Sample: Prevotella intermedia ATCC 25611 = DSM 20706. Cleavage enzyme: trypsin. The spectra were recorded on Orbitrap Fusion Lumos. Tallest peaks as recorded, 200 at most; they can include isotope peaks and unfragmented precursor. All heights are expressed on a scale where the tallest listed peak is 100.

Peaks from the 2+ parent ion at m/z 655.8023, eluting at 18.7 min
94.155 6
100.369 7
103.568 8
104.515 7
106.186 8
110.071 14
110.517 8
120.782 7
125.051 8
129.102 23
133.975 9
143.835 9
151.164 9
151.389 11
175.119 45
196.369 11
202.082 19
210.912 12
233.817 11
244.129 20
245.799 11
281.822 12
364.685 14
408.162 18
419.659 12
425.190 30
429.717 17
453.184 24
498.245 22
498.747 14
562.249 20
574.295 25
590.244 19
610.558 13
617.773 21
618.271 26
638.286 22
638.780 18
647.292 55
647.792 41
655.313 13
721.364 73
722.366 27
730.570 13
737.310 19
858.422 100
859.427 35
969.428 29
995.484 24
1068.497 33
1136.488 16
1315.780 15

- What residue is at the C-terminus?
  Arginine, symbol R.

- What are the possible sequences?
  SNNHHFQVGDR
Match probability: 99%

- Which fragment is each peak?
  110.07 (immonium H) | 175.12 (y1) | 202.08 (b2) | 425.19 (a4) | 429.72 (y7 2+) | 453.18 (b4) | 498.25 (y8 2+) | 498.75 (y8 2+ M+1) | 562.25 (a5) | 574.30 (y5) | 590.24 (b5) | 647.29 (prec-NH3 2+) | 647.79 (prec-NH3 2+ M+1) | 721.36 (y6) | 722.37 (y6 M+1) | 737.31 (b6) | 858.42 (y7) | 859.43 (y7 M+1) | 995.48 (y8) | 1136.49 (b10)

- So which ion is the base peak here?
  m/z 858.422 is due to y7, that is, the last 7 residues (HFQVGDR), charge 1+.